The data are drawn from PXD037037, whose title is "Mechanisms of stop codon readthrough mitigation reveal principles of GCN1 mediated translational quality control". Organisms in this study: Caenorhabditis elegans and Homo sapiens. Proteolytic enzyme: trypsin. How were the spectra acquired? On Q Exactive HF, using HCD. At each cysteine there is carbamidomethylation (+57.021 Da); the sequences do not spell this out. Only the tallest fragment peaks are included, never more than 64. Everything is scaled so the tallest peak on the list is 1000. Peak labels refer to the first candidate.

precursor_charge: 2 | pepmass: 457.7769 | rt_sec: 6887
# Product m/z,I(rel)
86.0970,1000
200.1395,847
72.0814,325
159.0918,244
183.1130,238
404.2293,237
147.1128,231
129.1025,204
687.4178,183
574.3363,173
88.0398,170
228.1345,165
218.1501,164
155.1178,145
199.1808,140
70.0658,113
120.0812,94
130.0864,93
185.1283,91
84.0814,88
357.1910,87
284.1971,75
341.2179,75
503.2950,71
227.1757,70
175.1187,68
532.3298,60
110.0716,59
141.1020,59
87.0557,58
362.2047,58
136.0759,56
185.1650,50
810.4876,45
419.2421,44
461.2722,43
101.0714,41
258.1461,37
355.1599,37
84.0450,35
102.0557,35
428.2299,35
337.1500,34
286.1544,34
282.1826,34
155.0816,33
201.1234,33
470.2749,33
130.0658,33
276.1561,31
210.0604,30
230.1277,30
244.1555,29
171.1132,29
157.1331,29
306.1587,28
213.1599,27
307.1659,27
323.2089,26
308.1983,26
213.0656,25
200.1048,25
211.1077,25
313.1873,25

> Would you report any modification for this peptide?
No, none.

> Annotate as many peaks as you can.
ion	m/z
imm. V	72.0814
imm. K-NH3	84.0814
imm. L/I	86.0970
a_1	87.0557
y_1-H2O	129.1025
y_1-NH3	130.0864
y_1	147.1128
int(LA-CO)	157.1331
imm. W	159.0918
int(AV)	171.1132
int(LA)	185.1283
int(LL-CO)	199.1808
a_2	200.1395
y_2-NH3	201.1234
b_2-NH3	211.1077
y_2	218.1501
int(LL)	227.1757
b_2	228.1345
int(LAV)	284.1971
int(VW)	286.1544
b_3-H2O	323.2089
b_3	341.2179
int(AVW)	357.1910
y_3	404.2293
int(AVWA)	428.2299
int(LAVW)	470.2749
y_4	503.2950
y_5	574.3363
y_6	687.4178

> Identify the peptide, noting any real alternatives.
NLLAVWAK
Estimated probability: 99%

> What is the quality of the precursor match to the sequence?
Computed m/z 457.7765, giving +0.8 ppm error.